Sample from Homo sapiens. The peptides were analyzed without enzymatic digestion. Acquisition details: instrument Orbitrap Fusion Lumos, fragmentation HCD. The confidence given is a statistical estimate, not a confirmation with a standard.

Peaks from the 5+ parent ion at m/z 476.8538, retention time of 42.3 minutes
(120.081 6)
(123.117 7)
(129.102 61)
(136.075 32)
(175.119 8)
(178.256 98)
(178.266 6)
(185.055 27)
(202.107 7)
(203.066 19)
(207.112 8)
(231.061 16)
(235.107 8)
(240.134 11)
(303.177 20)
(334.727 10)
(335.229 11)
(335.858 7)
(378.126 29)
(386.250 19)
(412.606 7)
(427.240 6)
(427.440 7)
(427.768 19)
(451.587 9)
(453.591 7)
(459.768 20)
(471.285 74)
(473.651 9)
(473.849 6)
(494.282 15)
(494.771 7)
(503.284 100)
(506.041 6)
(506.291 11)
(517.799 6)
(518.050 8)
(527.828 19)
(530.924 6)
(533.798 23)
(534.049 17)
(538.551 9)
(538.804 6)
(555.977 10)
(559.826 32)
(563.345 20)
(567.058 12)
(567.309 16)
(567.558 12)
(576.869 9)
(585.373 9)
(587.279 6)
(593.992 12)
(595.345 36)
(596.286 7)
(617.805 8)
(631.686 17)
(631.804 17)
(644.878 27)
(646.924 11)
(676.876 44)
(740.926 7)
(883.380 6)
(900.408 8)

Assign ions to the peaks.
175.119 (y1); 303.177 (y3); 386.250 (y7++); 459.768 (y8++); 503.284 (y9++); 335.858 (y9+++); 559.826 (y10++); 595.345 (y11++); 676.876 (y12++); 451.587 (y12+++); 740.926 (y13++); 494.282 (y13+++); 555.977 (y15+++); 593.992 (y16+++); 631.686 (y17+++); 231.061 (b2); 900.408 (b8); 596.286 (b10++); 631.804 (b11++); 427.768 (y8-CH4SO++); 471.285 (y9-CH4SO++); 494.771 (y9-NH3++); 527.828 (y10-CH4SO++); 563.345 (y11-CH4SO++); 644.878 (y12-CH4SO++); 883.380 (b8-NH3); 587.279 (b10-H2O++); 203.066 (a2); 207.112 (internal YA-CO); 235.107 (internal YA); 136.075 (immonium Y)

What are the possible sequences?
DDEKLNNAKYAISM[Oxidation]ARKIGAR
Match confidence: very strong, 99%
Could also be: none in contention

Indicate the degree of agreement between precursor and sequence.
Using the theoretical m/z of 476.8539, one obtains an error of -0.1 ppm.

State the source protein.
Plastin-2 (LCP1, P13796), residues 576 to 596.